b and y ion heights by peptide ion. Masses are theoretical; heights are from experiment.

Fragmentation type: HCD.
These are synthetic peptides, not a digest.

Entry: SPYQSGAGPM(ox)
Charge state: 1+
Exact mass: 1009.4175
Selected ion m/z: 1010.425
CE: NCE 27
166.05=20[y1] 185.09=70[b2] 263.11=809[y2] 320.13=849[y3] 348.16=120[b3] 391.16=260[y4] 448.19=350[y5] 476.21=639[b4]
535.22=699[y6] 563.25=480[b5] 620.27=310[b6] 691.30=999[b7] 748.33=709[b8] 826.34=190[y8] 845.38=140[b9] 923.39=140[y9]

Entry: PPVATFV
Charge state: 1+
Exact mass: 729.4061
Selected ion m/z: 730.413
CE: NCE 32
195.11=170[b2] 265.15=110[y2] 294.18=729[b3] 365.22=999[b4] 366.20=30[y3] 437.24=50[y4] 466.27=619[b5] 613.33=450[b6]
633.36=380[y6]

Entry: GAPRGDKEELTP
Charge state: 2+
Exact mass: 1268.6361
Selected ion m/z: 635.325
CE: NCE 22
116.07=20[y1] 217.12=60[y2] 470.73=10[b9^2] 527.27=70[b10^2] 571.30=20[y10^2] 577.79=999[b11^2] 1053.53=40[b10] 1154.58=20[b11]

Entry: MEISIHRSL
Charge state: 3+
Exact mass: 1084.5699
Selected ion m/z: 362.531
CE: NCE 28
110.07=160[Imm-H] 132.10=470[y1] 219.13=40[y2] 256.65=240[y4^2] 261.09=70[b2] 313.19=120[y5^2] 356.71=360[y6^2] 375.24=270[y3]
413.25=170[y7^2] 477.77=90[y8^2] 512.29=929[y4] 625.38=250[y5] 712.41=999[y6] 825.49=30[y7]

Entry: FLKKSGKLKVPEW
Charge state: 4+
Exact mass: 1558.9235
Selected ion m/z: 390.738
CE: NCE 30
205.10=999[y1] 259.18=30[b4^2] 261.16=180[b2] 302.69=30[b5^2] 334.14=20[y2] 344.23=60[b9^3] 377.25=440[b10^3] 389.25=30[b3]
395.25=120[b7^2] 409.60=529[b11^3] 431.19=160[y3] 433.93=10[y11^3] 451.79=70[b8^2] 452.62=370[b12^3] 471.63=60[y12^3] 515.84=170[b9^2]
517.35=40[b4] 522.30=40[y9^2] 530.26=20[y4] 565.38=390[b10^2] 604.38=40[b5] 613.90=30[b11^2] 650.39=20[y11^2] 658.36=20[y5]
661.40=10[b6] 789.50=30[b7] 902.58=30[b8]

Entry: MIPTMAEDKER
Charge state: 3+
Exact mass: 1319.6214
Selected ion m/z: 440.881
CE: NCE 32
175.12=300[y1] 216.63=50[y3^2] 245.13=240[b2] 274.15=140[y4^2] 304.16=130[y2] 338.67=20[y5^2] 374.19=220[y6^2] 432.26=509[y3]
439.71=360[y7^2] 490.23=539[y8^2] 538.76=739[y9^2] 547.28=330[y4] 595.30=20[y10^2] 676.33=400[y5] 747.36=999[y6] 878.40=909[y7]
979.45=649[y8] 1076.50=10[y9]

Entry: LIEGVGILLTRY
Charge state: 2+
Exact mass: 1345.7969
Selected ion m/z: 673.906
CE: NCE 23
182.08=30[y1] 227.18=390[b2] 338.18=70[y2] 356.22=150[b3] 413.24=120[b4] 439.23=200[y3] 512.31=340[b5] 552.31=260[y4]
560.82=260[y10^2] 569.33=120[b6] 583.37=270[b11^2] 617.36=50[y11^2] 665.40=559[y5] 682.41=200[b7] 778.48=150[y6] 795.50=130[b8]
835.50=999[y7] 908.58=80[b9] 934.57=90[y8] 991.59=370[y9] 1009.63=20[b10] 1120.64=659[y10] 1165.73=10[b11] 1233.72=10[y11]

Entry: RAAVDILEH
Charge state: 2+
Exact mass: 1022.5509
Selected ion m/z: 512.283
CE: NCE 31
156.08=999[y1] 285.12=170[y2] 398.20=50[y3] 398.25=10[b4] 511.29=60[y4] 513.28=270[b5] 626.36=180[b6] 739.45=240[b7]
868.49=539[b8]